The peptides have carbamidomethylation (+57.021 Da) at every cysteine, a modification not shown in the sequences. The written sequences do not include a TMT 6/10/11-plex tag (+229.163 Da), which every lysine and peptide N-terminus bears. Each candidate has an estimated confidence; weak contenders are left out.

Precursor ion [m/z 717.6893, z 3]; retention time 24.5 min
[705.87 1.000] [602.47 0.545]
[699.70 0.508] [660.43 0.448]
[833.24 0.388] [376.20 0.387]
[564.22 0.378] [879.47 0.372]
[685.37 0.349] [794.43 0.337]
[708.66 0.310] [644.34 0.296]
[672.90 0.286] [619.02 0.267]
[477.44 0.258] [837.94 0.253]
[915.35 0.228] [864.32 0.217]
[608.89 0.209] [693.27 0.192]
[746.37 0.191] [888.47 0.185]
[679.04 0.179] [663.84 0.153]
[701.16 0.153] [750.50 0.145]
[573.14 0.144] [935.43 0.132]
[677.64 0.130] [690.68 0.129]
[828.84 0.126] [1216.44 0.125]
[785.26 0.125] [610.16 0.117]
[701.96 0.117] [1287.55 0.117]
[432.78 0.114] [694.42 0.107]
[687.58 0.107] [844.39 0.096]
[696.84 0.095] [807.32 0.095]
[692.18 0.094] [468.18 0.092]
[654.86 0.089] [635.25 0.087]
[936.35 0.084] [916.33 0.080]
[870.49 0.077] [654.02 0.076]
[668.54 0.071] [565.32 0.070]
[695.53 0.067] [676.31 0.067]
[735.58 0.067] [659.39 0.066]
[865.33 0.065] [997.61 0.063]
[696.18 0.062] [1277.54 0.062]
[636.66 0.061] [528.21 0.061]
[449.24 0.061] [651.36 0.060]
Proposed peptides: {"AGGASSPSAN[Deamidated]GEAGGGESTK": "high"}
Formula: C81[13C]8H145N23[15N]2O36
Monoisotopic mass: 2150.0493 Da
Precursor error: -1.5 ppm
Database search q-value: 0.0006
Residues whose order the peaks leave open: A1-A4, P7-S8, N10-E12
Explained peaks: b(6) = 660.43, y(16)^2+ = 833.24, y(1) = 376.20, y(3) = 564.22, b(19)-H2O^2+ = 879.47, b(17)^2+ = 794.43, b(13)^2+ = 644.34, b(14)^2+ = 672.90, y(11)^2+ = 619.02, b(18)^2+ = 837.94, b(9) = 915.35, y(7) = 864.32, b(12)^2+ = 608.89, y(4) = 693.27, y(14)^2+ = 746.37, b(19)^2+ or y(18)-H2O^2+ = 888.47, b(14)-H2O^2+ = 663.84, b(15)^2+ = 701.16, b(5) = 573.14, y(8) = 935.43, b(18)-H2O^2+ = 828.84, b(12) = 1216.44, b(17)-H2O^2+ = 785.26, b(13) = 1287.55, y(7)^2+ = 432.78, y(4) isotope = 694.42, b(8) = 844.39, y(6) = 807.32, b(15)-H2O^2+ = 692.18, b(4)-H2O or y(8)^2+ = 468.18, b(13)-H2O^2+ = 635.25, y(8) isotope = 936.35, b(9) isotope = 916.33, y(3) isotope = 565.32, y(4)-NH3 = 676.31, y(7) isotope = 865.33

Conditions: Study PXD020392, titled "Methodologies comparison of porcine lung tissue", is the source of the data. Biological source: Sus scrofa domesticus. Digestion: trypsin. Fragmentation was carried out by CID, with Orbitrap Fusion Lumos as the instrument. Fragment masses are of low resolution, good to about 0.5 m/z.